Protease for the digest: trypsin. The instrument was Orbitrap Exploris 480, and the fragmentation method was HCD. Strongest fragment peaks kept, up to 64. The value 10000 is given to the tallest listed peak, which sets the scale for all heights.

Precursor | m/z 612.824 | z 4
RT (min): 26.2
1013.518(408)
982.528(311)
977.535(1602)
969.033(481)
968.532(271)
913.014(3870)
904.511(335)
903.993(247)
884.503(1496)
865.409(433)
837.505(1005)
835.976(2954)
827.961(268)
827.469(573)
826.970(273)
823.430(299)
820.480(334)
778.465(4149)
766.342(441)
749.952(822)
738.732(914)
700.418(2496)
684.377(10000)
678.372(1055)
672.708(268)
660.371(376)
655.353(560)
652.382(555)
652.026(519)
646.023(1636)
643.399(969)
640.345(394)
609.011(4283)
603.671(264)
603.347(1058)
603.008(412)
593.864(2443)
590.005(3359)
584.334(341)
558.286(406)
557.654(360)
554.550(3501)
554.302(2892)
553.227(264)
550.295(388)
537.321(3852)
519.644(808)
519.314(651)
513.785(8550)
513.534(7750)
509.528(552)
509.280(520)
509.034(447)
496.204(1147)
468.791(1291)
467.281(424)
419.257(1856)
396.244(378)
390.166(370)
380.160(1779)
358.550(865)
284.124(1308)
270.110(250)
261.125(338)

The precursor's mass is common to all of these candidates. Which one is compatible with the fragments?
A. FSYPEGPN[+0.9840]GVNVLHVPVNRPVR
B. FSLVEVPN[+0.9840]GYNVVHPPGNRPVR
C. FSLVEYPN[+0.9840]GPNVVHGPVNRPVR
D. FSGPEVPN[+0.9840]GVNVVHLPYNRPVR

FSYPEGPN[+0.9840]GVNVLHVPVNRPVR, candidate A. b and y ions matched to peaks: 23 for A, 1 for B, 3 for C and 1 for D.

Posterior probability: 0.99
Explained peaks: 261.125 internal YP | 270.110 internal GPN[+0.9840] | 284.124 internal PEG | 358.550 y9+++ | 380.160 b3-H2O | 390.166 internal YPE | 396.244 y10+++ | 419.257 y7++ | 467.281 y12+++ | 468.791 y8++ | 496.204 internal PEGPN[+0.9840] | 513.534 y19++++ | 513.785 y19++++ isotope | 519.314 y14+++ | 519.644 y14+++ isotope | 537.321 y9++ | 553.227 internal PEGPN[+0.9840]G | 554.302 y20++++ | 554.550 y20++++ isotope | 557.654 y15+++ | 590.005 y16+++ | 593.864 y10++ | 609.011 y17+++ | 643.399 y11++ | 652.026 y18+++ | 684.377 y19+++ | 700.418 y12++ | 738.732 y20+++ | 749.952 y13++ | 778.465 y14++ | 820.480 y7-NH3 | 827.469 y15-NH3++ | 835.976 y15++ | 837.505 y7 | 884.503 y16++ | 913.014 y17++ | 968.532 y18-H2O++ | 969.033 y18-H2O++ isotope | 977.535 y18++